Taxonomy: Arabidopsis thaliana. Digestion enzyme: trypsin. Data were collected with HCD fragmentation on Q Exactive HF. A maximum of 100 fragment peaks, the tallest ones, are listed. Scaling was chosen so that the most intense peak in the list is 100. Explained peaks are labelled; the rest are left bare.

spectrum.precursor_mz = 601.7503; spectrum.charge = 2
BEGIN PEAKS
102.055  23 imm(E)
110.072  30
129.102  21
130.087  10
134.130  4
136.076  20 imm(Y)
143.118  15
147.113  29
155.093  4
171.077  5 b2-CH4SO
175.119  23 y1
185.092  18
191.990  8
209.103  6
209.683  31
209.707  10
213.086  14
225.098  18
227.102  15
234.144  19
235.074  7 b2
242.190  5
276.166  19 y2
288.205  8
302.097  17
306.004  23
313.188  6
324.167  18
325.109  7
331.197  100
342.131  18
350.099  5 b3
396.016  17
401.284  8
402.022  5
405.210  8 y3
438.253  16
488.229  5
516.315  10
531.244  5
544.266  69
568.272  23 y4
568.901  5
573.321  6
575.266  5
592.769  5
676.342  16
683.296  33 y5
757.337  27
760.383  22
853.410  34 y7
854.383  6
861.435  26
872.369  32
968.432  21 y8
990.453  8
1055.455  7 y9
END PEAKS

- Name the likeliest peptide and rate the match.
  M(ox)SDGLDYETR
P(correct): 0.99